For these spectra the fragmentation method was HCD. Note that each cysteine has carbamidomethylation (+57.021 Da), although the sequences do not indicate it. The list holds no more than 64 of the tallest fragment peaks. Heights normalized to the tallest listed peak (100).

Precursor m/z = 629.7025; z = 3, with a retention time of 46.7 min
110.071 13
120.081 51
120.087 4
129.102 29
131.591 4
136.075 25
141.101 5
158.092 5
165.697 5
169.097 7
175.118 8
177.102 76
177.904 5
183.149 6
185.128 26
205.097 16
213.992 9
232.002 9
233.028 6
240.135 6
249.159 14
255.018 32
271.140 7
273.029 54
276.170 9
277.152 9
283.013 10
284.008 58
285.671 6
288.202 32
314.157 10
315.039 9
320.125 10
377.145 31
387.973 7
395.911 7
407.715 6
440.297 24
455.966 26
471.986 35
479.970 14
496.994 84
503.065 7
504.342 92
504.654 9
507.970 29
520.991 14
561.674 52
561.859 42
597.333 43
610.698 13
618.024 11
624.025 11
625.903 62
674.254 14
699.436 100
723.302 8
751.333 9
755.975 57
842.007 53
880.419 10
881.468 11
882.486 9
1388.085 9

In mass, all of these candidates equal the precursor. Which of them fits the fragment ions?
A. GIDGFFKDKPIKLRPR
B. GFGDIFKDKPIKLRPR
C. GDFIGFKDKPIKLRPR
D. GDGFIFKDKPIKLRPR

Result: B, GFGDIFKDKPIKLRPR. Matching the b and y ions to the spectrum gives 7 for A, 11 for B, 8 for C and 9 for D.

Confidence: firm
Fragment matches:
mz,ion
175.118,y1
440.297,y7^2
504.342,y8^2
561.859,y9^2
625.903,y10^2
699.436,y11^2
755.975,y12^2
842.007,y14^2
561.674,y14^3
610.698,y15^3
205.097,b2
377.145,b4
880.419,b8
158.092,y1-NH3
177.102,a2
624.025,precursor-NH3^3
276.170,int(FK)
320.125,int(FGD)
120.081,imm. F